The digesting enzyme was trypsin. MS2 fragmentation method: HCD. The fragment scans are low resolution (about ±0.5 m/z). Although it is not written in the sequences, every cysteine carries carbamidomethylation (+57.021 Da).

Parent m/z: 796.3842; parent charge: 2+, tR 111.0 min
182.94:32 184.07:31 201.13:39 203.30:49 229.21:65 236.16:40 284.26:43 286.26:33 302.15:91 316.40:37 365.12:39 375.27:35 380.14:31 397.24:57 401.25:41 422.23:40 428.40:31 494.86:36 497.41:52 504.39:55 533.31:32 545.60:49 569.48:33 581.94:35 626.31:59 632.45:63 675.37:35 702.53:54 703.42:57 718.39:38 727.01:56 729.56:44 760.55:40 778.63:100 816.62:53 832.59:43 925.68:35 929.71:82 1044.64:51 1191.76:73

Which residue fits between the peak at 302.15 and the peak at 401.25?
The gap amounts to 99.10; the matching residue is valine (V) at residue mass 99.07.

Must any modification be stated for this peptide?
No.

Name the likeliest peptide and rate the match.
DDAVFDLIAQEAER
Confidence: 0.99

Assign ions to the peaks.
a2 203.30; b3-H2O 284.26; b3 302.15; y3 375.27; b4 401.25; y4 504.39; y5 632.45; y6 703.42; y7 816.62; y8 929.71; y9 1044.64; y10 1191.76

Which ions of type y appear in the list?
y3, y4, y5, y6, y7, y8, y9 and y10.

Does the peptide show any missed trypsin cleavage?
No, none.